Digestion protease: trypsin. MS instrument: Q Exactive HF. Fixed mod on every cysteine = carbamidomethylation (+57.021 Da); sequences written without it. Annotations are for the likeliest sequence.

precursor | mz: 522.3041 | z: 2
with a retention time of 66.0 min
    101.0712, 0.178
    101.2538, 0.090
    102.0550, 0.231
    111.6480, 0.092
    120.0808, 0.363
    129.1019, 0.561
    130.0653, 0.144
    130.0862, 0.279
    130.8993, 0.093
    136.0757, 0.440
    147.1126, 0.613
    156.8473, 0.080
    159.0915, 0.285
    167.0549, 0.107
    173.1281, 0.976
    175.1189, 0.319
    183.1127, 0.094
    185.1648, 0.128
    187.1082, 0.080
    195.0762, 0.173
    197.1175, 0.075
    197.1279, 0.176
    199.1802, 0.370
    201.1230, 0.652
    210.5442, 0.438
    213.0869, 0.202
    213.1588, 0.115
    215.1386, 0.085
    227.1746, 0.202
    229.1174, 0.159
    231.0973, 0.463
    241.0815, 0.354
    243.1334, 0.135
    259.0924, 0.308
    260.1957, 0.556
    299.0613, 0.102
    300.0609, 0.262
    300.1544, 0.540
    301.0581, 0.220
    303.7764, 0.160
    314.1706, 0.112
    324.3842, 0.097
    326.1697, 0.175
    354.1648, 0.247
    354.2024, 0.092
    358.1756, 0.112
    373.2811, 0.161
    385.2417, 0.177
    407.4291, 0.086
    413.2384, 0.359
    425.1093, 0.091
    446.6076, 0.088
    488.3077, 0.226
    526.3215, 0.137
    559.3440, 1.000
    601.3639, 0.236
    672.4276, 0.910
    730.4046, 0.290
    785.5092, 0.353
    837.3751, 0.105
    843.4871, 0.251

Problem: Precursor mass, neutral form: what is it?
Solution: First m/z − 1.00728, then × 2: 1042.594 Da.

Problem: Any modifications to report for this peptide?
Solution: None.

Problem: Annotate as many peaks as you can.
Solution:
  147.1126 y1
  260.1957 y2
  373.2811 y3
  488.3077 y4
  559.3440 y5
  672.4276 y6
  785.5092 y7
  259.0924 b2
  129.1019 y1-H2O
  130.0862 y1-NH3
  241.0815 b2-H2O
  354.1648 b3-H2O
  102.0550 a1
  231.0973 a2
  300.1544 internal LAD
  413.2384 internal ILAD

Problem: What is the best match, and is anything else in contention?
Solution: EEILADILK (confidence 0.99)

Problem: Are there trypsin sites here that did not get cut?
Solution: None.

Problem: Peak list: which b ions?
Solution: b2.

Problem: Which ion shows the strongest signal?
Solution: m/z 559.3440 is due to y5, that is, the last 5 residues (ADILK), charge 1+.

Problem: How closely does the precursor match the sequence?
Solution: Against the calculated m/z of 522.3028, the error is +2.5 ppm.